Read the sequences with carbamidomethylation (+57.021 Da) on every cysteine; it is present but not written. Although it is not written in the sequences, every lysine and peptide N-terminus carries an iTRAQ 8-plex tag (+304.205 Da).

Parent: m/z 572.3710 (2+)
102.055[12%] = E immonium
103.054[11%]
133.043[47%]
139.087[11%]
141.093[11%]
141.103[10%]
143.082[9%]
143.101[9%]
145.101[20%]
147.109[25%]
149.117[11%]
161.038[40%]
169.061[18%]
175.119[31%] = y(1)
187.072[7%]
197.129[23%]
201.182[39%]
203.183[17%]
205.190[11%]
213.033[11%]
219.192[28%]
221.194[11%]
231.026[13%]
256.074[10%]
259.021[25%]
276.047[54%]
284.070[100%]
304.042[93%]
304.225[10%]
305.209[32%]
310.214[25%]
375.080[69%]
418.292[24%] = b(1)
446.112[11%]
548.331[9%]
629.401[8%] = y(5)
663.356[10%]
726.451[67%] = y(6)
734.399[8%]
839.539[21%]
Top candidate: IPVIIER
Conf.: leaning
Competing matches: IPEVLLR - doubtful

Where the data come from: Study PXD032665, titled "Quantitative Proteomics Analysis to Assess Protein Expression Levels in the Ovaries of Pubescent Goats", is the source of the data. The sample was sourced from Capra hircus. The sample: strain: Anhui white goat; material: ovary; itraq mix: prepubertal and pubertal ovaries. The digest was prepared with trypsin. MS used: Q Exactive HF.